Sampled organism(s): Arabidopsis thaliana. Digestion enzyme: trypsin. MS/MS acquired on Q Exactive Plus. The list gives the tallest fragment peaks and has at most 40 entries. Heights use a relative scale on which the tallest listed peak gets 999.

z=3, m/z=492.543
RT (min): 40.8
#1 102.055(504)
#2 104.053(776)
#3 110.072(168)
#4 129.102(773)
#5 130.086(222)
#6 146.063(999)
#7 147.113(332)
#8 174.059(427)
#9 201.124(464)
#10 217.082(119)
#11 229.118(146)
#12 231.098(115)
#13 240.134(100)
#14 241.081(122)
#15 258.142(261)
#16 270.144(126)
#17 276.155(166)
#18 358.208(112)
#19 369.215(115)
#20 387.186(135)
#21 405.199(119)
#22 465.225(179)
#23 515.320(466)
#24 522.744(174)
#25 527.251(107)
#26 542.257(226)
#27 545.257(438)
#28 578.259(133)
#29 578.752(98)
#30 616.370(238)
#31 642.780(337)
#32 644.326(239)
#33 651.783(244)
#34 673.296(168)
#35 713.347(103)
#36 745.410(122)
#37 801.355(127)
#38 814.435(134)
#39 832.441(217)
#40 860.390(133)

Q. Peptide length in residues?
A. It has 11 residues.

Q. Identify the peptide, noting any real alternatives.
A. (ac)-MEEDKQMHEEK - 99%

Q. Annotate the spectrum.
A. 102.055 Imm-E, 104.053 Imm-M, 110.072 Imm-H, 129.102 y(1)-H2O, 130.086 y(1)-NH3, 146.063 a(1), 147.113 y(1), 174.059 b(1), 258.142 y(2)-H2O, 276.155 y(2), 387.186 y(3)-H2O, 405.199 y(3), 465.225 y(7) 2+, 522.744 y(8) 2+, 542.257 y(4), 578.259 y(9)-H2O 2+, 578.752 y(9)-NH3 2+, 642.780 y(10)-H2O 2+, 651.783 y(10) 2+, 673.296 y(5), 801.355 y(6)
Probable second peptide in the scan: KADTEVSETPTAVK (3+), giving 515.320 y(5), 545.257 b(5), 616.370 y(6), 644.326 b(6), 745.410 y(7), 832.441 y(8)